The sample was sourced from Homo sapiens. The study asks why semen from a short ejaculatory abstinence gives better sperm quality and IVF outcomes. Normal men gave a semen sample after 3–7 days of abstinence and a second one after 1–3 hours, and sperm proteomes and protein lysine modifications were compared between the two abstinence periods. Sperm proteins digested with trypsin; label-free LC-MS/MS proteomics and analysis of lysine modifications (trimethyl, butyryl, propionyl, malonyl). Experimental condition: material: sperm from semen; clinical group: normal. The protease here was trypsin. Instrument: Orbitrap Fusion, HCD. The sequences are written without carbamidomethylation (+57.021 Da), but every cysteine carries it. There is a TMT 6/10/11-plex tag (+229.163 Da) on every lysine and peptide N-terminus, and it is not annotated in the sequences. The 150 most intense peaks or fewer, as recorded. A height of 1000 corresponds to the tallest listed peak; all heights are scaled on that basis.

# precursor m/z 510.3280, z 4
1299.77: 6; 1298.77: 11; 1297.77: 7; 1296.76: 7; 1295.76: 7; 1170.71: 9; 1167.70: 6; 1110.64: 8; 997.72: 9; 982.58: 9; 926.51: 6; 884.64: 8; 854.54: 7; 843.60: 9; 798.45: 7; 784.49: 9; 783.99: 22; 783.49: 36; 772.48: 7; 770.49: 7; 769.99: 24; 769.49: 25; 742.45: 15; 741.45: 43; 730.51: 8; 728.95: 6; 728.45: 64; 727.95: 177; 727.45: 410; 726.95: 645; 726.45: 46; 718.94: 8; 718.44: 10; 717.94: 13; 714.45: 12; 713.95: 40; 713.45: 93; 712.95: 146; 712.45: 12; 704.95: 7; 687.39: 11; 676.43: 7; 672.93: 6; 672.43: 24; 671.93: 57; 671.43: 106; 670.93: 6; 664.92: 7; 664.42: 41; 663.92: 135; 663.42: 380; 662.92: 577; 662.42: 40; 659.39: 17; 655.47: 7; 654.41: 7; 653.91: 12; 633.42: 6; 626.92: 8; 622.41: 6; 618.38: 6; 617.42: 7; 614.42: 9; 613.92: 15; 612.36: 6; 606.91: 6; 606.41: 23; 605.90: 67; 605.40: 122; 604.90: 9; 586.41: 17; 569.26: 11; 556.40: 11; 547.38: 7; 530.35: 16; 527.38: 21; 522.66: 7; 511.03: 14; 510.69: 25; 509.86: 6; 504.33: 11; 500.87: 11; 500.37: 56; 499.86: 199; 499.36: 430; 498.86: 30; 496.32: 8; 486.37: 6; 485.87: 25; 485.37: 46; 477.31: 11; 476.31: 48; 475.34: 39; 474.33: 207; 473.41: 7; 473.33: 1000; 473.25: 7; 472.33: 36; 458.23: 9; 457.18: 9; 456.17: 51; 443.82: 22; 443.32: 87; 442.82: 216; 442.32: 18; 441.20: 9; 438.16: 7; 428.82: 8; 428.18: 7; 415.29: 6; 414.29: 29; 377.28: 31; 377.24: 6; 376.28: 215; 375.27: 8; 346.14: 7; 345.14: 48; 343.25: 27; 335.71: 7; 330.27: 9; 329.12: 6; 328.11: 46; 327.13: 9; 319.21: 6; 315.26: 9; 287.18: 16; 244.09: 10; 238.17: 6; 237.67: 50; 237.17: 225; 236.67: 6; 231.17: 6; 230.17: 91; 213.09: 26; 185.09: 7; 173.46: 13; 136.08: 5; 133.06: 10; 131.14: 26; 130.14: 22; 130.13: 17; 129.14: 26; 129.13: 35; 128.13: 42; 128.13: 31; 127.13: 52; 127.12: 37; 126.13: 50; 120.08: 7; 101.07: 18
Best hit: LAIKLPDDQIPK (99%)
Modifications: only the fixed ones | Molecular formula: C86[13C]12H167N18[15N]3O24 | Theoretical neutral mass: 2037.2806 Da | Precursor mass error: +1.1 ppm | Backbone bonds with an ion: 10 of 11 | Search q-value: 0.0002 | Source protein: ATP-dependent 6-phosphofructokinase, platelet type (PFKP, Q01813)
Marked peaks: 473.33 (y2), 726.95 (b9 2+), 662.92 (b8 2+), 499.36 (b5 2+), 727.45 (b9 2+ 13C), 663.42 (b8 2+ 13C), 237.17 (y2 2+), 442.82 (b4 2+), 376.28 (y1), 474.33 (y2 13C), 499.86 (b5 2+ 13C), 727.95 (b9 2+ 13C2), 663.92 (b8 2+ 13C2), 605.40 (b7 2+), 230.17 (tag ion), 443.32 (b4 2+ 13C), 605.90 (b7 2+ 13C), 728.45 (b9 2+ 13C3), 500.37 (b5 2+ 13C2), 127.13 (reporter), 456.17 (int PDDQ), 237.67 (y2 2+ 13C), 126.13 (reporter), 328.11 (int PDD), 128.13 (reporter), 664.42 (b8 2+ 13C3), 475.34 (y2 13C2), 127.12 (reporter), 783.49 (b10 2+), 129.13 (reporter), 377.28 (y1 13C), 128.13 (reporter), 414.29 (b2), 343.25 (b1), 129.14 (reporter), 131.14 (reporter), 213.09 (int PD), 606.41 (b7 2+ 13C2), 130.14 (reporter), 783.99 (b10 2+ 13C), 443.82 (b4 2+ 13C2), 527.38 (b3), 101.07 (immonium Q), 130.13 (reporter), 586.41 (y3), 717.94 (b9-H2O 2+), 653.91 (b8-H2O 2+), 500.87 (b5 2+ 13C3), 569.26 (int PDDQI), 718.44 (b9-H2O 2+ 13C), 244.09 (int DQ), 457.18 (int PDDQ 13C), 441.20 (int LPDD), 784.49 (b10 2+ 13C2), 315.26 (a1), 997.72 (b5), 718.94 (b9-H2O 2+ 13C2), 884.64 (b4), 654.41 (b8-H2O 2+ 13C), 185.09 (int PD-CO), 655.47 (int AIKL), 231.17 (tag ion 13C), 606.91 (b7 2+ 13C3), 926.51 (y6-H2O), 415.29 (b2 13C), 329.12 (int PDD 13C), 238.17 (y2 2+ 13C2)